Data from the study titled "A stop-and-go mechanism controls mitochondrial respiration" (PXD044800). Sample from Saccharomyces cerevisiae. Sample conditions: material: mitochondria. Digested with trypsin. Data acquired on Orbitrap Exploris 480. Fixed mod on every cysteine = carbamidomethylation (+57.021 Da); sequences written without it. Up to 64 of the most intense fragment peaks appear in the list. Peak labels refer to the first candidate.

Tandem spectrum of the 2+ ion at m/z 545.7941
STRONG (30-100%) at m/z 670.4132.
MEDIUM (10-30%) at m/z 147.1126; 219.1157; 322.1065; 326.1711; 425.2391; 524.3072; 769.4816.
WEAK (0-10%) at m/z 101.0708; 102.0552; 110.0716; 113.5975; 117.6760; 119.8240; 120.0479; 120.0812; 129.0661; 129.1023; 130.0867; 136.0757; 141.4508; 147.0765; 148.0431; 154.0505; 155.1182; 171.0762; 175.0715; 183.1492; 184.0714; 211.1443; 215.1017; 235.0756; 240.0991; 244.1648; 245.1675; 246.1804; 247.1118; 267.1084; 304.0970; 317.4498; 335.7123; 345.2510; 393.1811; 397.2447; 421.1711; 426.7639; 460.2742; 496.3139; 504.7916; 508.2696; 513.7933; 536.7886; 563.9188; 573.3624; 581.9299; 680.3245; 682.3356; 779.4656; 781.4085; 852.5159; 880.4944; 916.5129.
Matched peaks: y1 at 147.1126, y2 at 246.1804, y3 at 345.2510, y4 at 460.2742, y5 at 573.3624, y6 at 670.4132, y6(2+) at 335.7123, y7 at 769.4816, y8 at 916.5129, b2 at 175.0715, b3 at 322.1065, b4 at 421.1711, y1-H2O at 129.1023, y1-NH3 at 130.0867, y8-CH4SO at 852.5159, b3-H2O at 304.0970, b7-CH4SO at 682.3356, b8-CH4SO at 781.4085, a2 at 147.0765, a4 at 393.1811, prec-CH4SO(2+) at 513.7933, prec-H2O(2+) at 536.7886, internal PI-CO at 183.1492, internal PI at 211.1443, internal DV at 215.1017, internal M(ox)V-CO at 219.1157, internal SM(ox) at 235.0756, internal M(ox)V at 247.1118, internal PID at 326.1711, internal VPID at 425.2391, internal PIDVV at 524.3072
Proposed sequence: SSM(ox)VPIDVVK (prob. 99%)
Chemical formula: C47H83N11O16S; Precursor mass error: -0.3 ppm; Matched intensity: 79%; Backbone bonds with an ion: 8 of 9; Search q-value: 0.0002; From protein: Mitochondrial phosphate carrier protein (MIR1, P23641)